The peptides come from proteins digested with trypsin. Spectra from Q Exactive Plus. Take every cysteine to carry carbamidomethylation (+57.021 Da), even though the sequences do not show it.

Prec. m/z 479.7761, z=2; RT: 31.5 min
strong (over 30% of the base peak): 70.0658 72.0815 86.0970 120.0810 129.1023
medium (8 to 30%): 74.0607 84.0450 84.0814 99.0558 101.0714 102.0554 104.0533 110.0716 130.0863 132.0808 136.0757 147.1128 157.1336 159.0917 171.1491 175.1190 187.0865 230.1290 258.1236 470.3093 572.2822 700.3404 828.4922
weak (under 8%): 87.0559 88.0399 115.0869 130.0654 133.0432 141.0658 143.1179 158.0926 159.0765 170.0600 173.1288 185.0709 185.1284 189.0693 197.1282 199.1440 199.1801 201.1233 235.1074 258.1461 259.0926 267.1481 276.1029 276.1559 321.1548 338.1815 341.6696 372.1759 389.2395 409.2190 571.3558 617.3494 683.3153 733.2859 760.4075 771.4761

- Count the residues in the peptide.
  Its length is 8 residues.

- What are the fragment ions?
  [(72.0815, "immonium V"), (84.0450, "immonium E-H2O"), (84.0814, "immonium K-NH3"), (86.0970, "immonium L/I"), (102.0554, "immonium E"), (129.1023, "y1-H2O"), (130.0863, "y1-NH3"), (147.1128, "y1"), (171.1491, "a2"), (199.1440, "b2"), (258.1461, "y2-H2O"), (276.1559, "y2"), (372.1759, "EEI internal"), (389.2395, "y3"), (760.4075, "y6")]

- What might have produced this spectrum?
  VVEEILEK - 0.99

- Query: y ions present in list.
  y1, y2, y3 and y6.

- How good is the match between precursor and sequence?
  The error is -0.6 ppm, given a calculated m/z of 479.7764.

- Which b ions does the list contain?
  b2.